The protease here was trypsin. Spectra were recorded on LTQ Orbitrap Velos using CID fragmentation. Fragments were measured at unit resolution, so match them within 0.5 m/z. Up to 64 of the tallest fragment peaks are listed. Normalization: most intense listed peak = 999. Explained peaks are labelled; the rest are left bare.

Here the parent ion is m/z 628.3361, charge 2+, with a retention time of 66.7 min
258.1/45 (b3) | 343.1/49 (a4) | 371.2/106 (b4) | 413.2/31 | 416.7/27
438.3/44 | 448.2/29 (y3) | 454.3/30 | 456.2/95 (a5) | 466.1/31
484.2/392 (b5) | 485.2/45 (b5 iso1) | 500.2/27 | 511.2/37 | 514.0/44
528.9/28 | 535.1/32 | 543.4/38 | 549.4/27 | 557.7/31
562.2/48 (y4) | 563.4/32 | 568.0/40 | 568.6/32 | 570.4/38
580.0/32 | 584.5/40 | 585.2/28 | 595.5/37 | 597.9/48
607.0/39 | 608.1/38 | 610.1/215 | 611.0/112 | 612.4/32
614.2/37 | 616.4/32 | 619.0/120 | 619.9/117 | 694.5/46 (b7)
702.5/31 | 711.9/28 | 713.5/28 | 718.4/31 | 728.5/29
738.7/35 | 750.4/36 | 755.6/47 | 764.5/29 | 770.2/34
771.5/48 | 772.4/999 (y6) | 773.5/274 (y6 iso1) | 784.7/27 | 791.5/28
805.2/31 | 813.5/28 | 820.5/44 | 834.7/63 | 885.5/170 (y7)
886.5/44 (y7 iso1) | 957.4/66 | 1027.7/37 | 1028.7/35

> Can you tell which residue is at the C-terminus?
Lysine (K)

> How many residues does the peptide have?
Number of residues: 11.

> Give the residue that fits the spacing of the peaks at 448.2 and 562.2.
The separation is 114.0, consistent with asparagine (N) at residue mass 114.0.

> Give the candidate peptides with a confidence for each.
AADLLPINWDK (confidence 98%)

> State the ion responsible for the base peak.
Identity of m/z 772.4: y6 - the last 6 residues (PINWDK), charge 1+.

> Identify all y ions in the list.
y3, y4, y6 and y7.